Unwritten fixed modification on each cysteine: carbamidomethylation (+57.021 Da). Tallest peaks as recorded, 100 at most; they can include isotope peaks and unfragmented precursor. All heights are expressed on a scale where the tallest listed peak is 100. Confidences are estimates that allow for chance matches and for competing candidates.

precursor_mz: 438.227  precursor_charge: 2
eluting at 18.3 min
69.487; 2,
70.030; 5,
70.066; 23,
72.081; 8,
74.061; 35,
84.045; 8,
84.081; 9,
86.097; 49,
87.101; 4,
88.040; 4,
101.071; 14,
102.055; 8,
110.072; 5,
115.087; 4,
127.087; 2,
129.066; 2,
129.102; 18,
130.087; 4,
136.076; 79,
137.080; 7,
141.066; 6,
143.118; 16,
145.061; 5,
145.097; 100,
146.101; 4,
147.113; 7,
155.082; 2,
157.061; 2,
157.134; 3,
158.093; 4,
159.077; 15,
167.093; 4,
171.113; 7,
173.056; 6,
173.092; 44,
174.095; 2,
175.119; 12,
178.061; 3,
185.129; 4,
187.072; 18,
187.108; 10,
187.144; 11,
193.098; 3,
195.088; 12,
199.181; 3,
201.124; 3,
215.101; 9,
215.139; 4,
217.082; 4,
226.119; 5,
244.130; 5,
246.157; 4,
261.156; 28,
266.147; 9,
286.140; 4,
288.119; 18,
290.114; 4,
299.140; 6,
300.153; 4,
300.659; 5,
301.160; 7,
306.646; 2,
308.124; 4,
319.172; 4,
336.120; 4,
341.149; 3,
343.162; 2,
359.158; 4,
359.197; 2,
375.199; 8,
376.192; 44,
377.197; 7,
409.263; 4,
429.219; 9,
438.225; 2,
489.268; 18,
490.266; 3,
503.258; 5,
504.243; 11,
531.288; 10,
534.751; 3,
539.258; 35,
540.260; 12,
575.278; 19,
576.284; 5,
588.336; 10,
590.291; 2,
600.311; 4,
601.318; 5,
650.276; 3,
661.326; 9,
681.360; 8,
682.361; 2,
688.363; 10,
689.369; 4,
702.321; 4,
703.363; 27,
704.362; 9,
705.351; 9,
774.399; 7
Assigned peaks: none made
Ranked matches: unidentified

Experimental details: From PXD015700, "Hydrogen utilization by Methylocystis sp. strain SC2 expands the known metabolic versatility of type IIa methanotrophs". Taxonomy: Methylocystis hydrogenophila. Protease for the digest: trypsin. MS instrument: Q Exactive.